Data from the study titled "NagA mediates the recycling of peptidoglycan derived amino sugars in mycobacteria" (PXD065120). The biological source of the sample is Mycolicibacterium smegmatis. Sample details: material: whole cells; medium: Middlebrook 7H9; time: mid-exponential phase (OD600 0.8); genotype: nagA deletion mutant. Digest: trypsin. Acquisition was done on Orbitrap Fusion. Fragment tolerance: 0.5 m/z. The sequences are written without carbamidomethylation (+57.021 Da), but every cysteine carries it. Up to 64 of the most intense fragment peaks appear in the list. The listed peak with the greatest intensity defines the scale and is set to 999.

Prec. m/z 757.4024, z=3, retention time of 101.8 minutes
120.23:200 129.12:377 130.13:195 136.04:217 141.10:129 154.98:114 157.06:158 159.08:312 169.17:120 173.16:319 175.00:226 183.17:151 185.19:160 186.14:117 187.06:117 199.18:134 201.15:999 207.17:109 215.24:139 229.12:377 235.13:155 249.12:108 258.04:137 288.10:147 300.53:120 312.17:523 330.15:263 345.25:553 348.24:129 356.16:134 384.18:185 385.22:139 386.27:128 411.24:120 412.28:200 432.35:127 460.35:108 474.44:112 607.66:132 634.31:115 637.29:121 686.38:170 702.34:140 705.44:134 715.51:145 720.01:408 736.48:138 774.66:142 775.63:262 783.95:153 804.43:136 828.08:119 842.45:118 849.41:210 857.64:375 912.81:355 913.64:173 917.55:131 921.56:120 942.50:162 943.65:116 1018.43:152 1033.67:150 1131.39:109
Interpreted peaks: 175.00 [y1], 288.10 [y2], 345.25 [y3], 173.16 [y3^2], 460.35 [y4], 686.38 [y6], 849.41 [y7], 1033.67 [y9], 634.31 [y11^2], 720.01 [y14^2], 857.64 [y16^2], 921.56 [y17^2], 229.12 [b2], 330.15 [b3], 157.06 [y1-H2O], 312.17 [b3-H2O], 411.24 [b4-H2O], 702.34 [b14-H2O^2], 201.15 [a2], 804.43 [a7], 783.95 [y15^2 or b15-H2O^2], 136.04 [imm Y]
Hits:
- DITVQFQGGGPHALYLLDGLR [0.99]
Mods: none; Elemental formula: C103H160N28O30; Calculated mass: 2269.1855 Da; Precursor error: -0.1 ppm; Explained intensity: 48%; Bonds covered: 13 of 20; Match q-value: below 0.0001; Protein's organism: Mycolicibacterium smegmatis; Observed mass: 2269.185 Da; Order not shown by the fragments: D1-I2, F6-Q7, P11-H12, A13-L14